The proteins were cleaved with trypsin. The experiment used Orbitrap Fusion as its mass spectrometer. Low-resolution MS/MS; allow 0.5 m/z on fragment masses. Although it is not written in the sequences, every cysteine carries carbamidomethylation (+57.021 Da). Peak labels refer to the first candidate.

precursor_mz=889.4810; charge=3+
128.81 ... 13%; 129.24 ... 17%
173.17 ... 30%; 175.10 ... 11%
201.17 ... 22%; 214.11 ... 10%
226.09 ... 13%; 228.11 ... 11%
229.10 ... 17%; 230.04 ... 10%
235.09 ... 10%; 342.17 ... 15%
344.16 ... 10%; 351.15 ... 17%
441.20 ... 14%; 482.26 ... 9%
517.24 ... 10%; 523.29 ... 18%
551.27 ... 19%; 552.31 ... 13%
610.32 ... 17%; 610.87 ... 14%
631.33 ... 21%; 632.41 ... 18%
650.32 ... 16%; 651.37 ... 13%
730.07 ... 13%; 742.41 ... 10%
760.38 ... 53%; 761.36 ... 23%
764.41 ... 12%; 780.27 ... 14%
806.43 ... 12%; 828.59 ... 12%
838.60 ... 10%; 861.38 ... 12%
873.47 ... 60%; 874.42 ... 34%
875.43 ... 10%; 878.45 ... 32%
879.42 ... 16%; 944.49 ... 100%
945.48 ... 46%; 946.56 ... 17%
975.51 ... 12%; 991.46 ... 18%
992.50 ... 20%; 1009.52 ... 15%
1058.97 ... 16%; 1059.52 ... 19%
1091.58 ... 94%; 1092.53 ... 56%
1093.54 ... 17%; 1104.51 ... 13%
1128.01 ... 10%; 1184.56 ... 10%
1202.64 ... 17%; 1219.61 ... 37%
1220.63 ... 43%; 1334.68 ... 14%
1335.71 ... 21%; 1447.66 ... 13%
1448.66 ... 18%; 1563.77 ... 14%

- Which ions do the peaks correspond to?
  y1 at 175.10 | y4 at 517.24 | y5 at 631.33 | y6 at 760.38 | y7 at 873.47 | y8 at 944.49 | y9 at 1091.58 | y11 at 1334.68 | y14++ at 838.60 | y18++ at 1058.97 | y20++ at 1184.56 | b2 at 201.17 | b5 at 551.27 | b6 at 650.32 | b7 at 764.41 | b8 at 878.45 | b9 at 991.46 | b10 at 1104.51 | y6-H2O at 742.41 | b8-NH3 at 861.38 | a2 at 173.17 | a5 at 523.29 | b11++ or y10++ at 610.32 | y17++ or b18-H2O++ at 1009.52 | y10-NH3 or b11-NH3 at 1202.64 | y10 or b11 at 1219.61 | b13 or y12 at 1447.66 | y6 isotope at 761.36 | y7 isotope at 874.42 | b8 isotope at 879.42 | y8 isotope at 945.48 | y9 isotope at 1092.53

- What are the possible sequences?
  {"SLVNHVNNLLDLDKFALENTQLR": "almost certain"}

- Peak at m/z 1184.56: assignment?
  Ion y20++ is the peak at m/z 1184.56: the last 20 residues (NHVNNLLDLDKFALENTQLR), charge 2+.